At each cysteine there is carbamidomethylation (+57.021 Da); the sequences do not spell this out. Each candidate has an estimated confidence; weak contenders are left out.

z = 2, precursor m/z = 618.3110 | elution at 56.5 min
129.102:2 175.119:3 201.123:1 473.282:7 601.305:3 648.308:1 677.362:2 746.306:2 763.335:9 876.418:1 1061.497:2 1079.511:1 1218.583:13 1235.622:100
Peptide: RAQYEDIANR
Match probability: 99%
Modifications: none
Elemental formula: C51H82N18O18
Monoisotopic mass: 1234.6054 Da
Precursor error: +1.6 ppm
Backbone bonds with an ion: 5 of 9
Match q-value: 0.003
Protein's organism: Mus musculus
Observed mass: 1234.607 Da
Order not shown by the fragments: A2-E5, A8-N9
Interpreted peaks: y1+ = 175.119, y4+ = 473.282, b5+ = 648.308, b6-NH3+ = 746.306, b6+ = 763.335, b7+ = 876.418, b9+ = 1061.497, y9+ = 1079.511

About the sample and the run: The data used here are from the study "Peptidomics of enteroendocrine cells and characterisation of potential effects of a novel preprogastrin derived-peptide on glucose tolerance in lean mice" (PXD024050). This sample is of Mus musculus origin. The peptides were analyzed without enzymatic digestion. These spectra were measured on Q Exactive.